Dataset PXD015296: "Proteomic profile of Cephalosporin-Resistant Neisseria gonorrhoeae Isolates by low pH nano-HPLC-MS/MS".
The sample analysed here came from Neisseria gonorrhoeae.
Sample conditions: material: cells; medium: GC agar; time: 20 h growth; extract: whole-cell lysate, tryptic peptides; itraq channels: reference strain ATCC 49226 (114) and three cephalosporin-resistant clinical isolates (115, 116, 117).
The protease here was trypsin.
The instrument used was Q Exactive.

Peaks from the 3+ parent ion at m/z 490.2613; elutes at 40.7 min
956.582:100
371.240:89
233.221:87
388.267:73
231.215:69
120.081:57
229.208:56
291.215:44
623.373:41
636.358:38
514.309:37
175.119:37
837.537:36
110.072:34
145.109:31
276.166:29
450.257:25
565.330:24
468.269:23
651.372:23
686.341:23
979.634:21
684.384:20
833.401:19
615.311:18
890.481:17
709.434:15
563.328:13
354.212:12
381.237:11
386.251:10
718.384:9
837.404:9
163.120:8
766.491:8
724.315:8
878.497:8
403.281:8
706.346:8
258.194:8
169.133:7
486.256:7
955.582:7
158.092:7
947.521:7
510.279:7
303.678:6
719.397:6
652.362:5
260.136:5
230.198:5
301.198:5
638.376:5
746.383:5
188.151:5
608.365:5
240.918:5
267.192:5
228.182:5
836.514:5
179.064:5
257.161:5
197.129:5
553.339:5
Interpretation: (+144.10)-HVSPAFAEDPVR [almost certain]
Molecular formula: C63[13C]3H101N18[15N]O19
Theoretical neutral mass: 1467.7592 Da
Error: +1.9 ppm
Matched intensity: 31%
Backbone bonds with an ion: 7 of 11
From protein: Multifunctional CCA protein (cca, Q5F8K9)
Residues: 123-134
Interpreted peaks: 371.24 y(3), 120.08 immonium F, 636.36 b(5), 175.12 y(1), 110.07 immonium H, 145.11 tag ion, 450.26 b(3)-H2O, 468.27 b(3), 686.34 y(6), 615.31 y(5), 354.21 y(3)-NH3, 381.24 b(2), 158.09 y(1)-NH3, 608.37 a(5), 257.16 y(2)-NH3